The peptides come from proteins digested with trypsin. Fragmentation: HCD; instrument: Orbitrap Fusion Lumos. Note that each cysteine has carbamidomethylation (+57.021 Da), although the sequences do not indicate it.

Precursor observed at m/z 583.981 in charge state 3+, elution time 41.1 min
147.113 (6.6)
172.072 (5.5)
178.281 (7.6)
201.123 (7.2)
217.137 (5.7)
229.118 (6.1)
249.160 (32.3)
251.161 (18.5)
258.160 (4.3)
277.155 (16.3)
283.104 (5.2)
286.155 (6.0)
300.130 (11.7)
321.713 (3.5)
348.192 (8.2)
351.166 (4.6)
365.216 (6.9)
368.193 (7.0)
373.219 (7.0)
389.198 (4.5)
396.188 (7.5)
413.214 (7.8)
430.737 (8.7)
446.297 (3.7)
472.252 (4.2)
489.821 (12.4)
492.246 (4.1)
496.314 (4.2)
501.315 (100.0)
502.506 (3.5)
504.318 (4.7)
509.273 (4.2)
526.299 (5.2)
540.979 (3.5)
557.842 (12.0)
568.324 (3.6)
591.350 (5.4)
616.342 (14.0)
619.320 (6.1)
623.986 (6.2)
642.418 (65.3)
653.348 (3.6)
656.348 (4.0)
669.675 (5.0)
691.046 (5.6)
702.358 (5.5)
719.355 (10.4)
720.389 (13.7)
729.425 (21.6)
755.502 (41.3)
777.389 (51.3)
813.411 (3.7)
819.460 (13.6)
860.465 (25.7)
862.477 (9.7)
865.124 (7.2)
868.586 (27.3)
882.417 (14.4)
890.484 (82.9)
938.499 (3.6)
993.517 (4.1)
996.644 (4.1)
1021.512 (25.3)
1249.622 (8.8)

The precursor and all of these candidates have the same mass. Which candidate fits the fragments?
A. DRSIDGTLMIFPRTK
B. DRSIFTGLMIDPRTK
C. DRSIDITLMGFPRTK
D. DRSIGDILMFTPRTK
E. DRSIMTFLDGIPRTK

Option B: DRSIFTGLMIDPRTK. A count of matched b and y ions gives 5 for A, 14 for B, 5 for C, 5 for D and 5 for E.

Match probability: 99%
What each peak is:
147.11	y1
201.12	int. SI
229.12	int. ID
251.16	y4(2+)
348.19	int. SIF
365.22	y6(2+)
389.20	b7(2+)
430.74	y7(2+)
472.25	b4
501.32	y4
616.34	y5
619.32	b5
702.36	b6-H2O
729.43	y6
777.39	b7
860.47	y7
993.52	a9
1021.51	b9
1249.62	b11